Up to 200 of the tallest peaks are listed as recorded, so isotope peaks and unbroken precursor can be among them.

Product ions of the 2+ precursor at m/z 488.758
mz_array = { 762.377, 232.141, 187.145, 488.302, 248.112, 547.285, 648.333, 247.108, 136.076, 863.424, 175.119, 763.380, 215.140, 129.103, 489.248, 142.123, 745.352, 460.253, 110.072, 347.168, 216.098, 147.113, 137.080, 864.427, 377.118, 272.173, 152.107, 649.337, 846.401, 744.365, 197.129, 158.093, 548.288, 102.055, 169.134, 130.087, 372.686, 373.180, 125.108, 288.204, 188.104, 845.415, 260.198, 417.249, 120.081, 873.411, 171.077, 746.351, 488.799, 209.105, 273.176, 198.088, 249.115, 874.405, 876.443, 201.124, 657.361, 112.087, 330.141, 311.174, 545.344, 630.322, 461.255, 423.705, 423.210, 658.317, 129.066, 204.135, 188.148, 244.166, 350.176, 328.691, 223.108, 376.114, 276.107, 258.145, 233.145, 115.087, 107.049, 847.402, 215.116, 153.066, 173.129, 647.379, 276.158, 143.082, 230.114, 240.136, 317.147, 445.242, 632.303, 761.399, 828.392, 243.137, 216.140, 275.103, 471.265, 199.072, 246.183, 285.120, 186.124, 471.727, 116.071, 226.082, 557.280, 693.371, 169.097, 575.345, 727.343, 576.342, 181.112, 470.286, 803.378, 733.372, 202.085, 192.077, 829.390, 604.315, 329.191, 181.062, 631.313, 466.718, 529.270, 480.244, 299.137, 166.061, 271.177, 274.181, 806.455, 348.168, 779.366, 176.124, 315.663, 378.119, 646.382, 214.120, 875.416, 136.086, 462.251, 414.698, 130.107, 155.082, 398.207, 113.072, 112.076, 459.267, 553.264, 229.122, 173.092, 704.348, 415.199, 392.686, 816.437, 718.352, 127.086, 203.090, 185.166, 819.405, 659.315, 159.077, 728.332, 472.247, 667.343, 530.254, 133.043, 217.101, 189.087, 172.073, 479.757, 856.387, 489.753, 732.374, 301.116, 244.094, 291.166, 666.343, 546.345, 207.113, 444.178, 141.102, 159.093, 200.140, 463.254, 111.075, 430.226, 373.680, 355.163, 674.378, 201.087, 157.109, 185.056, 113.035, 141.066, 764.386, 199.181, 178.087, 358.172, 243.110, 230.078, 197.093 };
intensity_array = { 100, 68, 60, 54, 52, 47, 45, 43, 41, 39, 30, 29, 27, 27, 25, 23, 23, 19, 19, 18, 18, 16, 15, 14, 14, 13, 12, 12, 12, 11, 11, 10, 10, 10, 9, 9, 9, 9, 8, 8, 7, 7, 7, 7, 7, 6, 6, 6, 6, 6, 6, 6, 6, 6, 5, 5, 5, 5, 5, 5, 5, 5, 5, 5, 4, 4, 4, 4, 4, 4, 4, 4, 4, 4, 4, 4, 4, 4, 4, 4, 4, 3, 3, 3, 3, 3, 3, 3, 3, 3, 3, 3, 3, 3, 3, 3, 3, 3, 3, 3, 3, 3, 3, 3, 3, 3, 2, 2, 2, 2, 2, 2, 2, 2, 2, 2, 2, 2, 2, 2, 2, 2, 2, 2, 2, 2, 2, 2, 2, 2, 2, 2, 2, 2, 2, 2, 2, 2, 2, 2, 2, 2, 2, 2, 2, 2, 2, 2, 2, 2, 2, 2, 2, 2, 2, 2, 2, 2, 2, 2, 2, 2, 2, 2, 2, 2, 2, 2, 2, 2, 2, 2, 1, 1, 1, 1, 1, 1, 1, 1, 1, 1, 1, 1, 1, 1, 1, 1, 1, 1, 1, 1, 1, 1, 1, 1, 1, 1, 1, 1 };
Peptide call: LTNTSIDGR
Match confidence: near certain, 99%
Backbone bonds with an ion: 8 of 8; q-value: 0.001; Protein match: Uncharacterized protein (101745703, A0A8R2AF86); Location: 137-145; Taxon: Bombyx mori; Neutral mass: 975.501 Da
Peak annotations: 112.087 (Imm-R-NH3); 157.109 (y1-H2O); 158.093 (y1-NH3); 171.077 (TS-H2O internal); 173.129 (SI-CO internal); 175.119 (y1); 176.124 (y1 iso1); 187.145 (a2); 188.104 (TN-CO internal); 188.148 (a2 iso1); 189.087 (TS internal); 197.129 (b2-H2O); 198.088 (TN-H2O internal); 201.124 (SI internal); 215.116 (y2-NH3); 215.140 (b2); 216.098 (TN internal); 217.101 (TN internal iso1); 232.141 (y2); 233.145 (y2 iso1); 299.137 (TNT-H2O internal); 311.174 (b3-H2O); 315.663 (y6-H2O²⁺); 317.147 (TNT internal); 330.141 (y3-NH3); 347.168 (y3); 348.168 (y3 iso1); 372.686 (y7-H2O²⁺); 373.180 (y7-NH3²⁺); 373.680 (y7-NH3²⁺ iso1); 423.210 (y8-H2O²⁺); 423.705 (y8-NH3²⁺); 430.226 (b4); 460.253 (y4); 461.255 (y4 iso1); 479.757 (precursor-H2O²⁺); 480.244 (precursor-NH3²⁺); 529.270 (y5-H2O); 530.254 (y5-NH3); 547.285 (y5); 548.288 (y5 iso1); 630.322 (y6-H2O); 631.313 (y6-NH3); 648.333 (y6); 649.337 (y6 iso1); 744.365 (y7-H2O); 745.352 (y7-NH3); 746.351 (y7-NH3 iso1); 762.377 (y7); 763.380 (y7 iso1); 764.386 (y7 iso2); 845.415 (y8-H2O); 846.401 (y8-NH3); 847.402 (y8-NH3 iso1); 863.424 (y8); 864.427 (y8 iso1)

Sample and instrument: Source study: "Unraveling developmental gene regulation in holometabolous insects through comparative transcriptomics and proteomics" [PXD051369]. The sample analysed here came from Bombyx mori. The sample: material: whole animal; time: pupa, day 3 post-pupation; stage: pupa. Digestion of the proteins employed trypsin. Instrument used: Orbitrap Exploris 480. Fragmentation used: HCD.